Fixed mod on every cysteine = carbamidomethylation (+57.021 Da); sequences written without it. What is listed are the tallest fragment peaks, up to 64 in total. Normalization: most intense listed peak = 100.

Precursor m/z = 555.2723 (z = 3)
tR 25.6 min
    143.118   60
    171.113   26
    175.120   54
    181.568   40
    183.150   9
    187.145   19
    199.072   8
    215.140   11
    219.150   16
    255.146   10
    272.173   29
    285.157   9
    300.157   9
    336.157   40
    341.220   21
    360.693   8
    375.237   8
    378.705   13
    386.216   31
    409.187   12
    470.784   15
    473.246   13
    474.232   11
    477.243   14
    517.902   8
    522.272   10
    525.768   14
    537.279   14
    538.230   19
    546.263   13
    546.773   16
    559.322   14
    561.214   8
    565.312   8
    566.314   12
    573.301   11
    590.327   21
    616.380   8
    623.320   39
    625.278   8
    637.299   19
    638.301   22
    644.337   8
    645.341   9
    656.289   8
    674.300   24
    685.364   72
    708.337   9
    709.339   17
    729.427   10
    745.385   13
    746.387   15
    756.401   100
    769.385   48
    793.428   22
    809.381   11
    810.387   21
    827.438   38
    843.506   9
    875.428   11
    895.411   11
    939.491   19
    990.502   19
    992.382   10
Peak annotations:
- 175.120: y1 +R
- 272.173: y2 +P
- 386.216: y3 +N
- 685.364: y5 +EK[Acetyl]
- 756.401: y6 +A
- 378.705: y6^2
- 827.438: y7 +A
- 990.502: y8 +Y
- 215.140: b2 +IT
- 674.300: b6
- 255.146: y2-NH3
- 656.289: b6-H2O
- 187.145: a2
- 143.118: imm K(ac)
Possible identities:
1. ITNSEEYAAEK[Acetyl]NPR - confident, 99%
Mods: acetylation on K11; Elemental formula: C70H110N20O27; Calculated monoisotopic mass: 1662.7849 Da; Mass error: +6.1 ppm; Backbone bonds with an ion: 8 of 13; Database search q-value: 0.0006; Protein's organism: Saccharomyces cerevisiae; Residues the ladder does not order: I1-T2, N3-E6, E10-K11

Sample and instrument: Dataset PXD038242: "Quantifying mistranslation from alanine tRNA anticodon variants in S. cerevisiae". Biological source: Saccharomyces cerevisiae. Protease: trypsin. Which instrument and fragmentation? Orbitrap Eclipse and HCD.